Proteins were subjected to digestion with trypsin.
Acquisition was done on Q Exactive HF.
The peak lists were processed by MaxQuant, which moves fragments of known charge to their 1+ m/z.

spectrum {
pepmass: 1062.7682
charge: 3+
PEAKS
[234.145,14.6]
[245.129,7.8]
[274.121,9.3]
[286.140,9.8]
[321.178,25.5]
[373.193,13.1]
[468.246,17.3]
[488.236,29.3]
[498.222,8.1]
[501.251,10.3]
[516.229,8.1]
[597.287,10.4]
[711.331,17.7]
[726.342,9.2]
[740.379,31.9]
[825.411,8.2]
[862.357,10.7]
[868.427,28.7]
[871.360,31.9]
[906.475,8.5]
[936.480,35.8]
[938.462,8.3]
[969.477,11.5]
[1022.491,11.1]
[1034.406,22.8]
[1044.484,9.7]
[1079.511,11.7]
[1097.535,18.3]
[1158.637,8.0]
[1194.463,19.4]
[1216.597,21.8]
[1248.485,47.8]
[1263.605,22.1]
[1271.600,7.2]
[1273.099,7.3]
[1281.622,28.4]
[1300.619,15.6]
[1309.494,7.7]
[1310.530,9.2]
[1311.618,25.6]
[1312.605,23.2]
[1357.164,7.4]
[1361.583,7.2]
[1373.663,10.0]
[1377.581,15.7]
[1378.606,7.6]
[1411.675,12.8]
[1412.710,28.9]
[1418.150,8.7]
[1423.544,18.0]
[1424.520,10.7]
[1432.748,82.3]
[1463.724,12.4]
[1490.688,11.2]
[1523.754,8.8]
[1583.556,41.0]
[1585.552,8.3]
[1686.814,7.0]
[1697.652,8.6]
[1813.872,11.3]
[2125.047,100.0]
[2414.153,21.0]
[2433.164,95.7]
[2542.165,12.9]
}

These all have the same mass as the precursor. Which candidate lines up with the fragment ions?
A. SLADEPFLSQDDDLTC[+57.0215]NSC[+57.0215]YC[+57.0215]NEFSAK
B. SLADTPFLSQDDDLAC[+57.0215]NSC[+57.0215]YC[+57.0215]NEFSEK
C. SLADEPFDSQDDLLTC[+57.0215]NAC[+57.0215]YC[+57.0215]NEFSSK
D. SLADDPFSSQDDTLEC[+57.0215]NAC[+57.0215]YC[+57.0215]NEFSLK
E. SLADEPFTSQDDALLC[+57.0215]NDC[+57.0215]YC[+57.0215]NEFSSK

Final answer: E, SLADEPFTSQDDALLC[+57.0215]NDC[+57.0215]YC[+57.0215]NEFSSK.

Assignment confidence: almost certain, 99%
Peak labels: 234.145 y2 | 321.178 y3 | 468.246 y4 | 488.236 a5 | 498.222 b5-H2O | 501.251 LLC[+57.0215]N internal | 516.229 b5 | 597.287 y5 | 711.331 y6 | 871.360 y7 | 1194.463 y9 | 1309.494 y10 | 1377.581 b13 | 1423.544 y11 | 1490.688 b14 | 1583.556 y12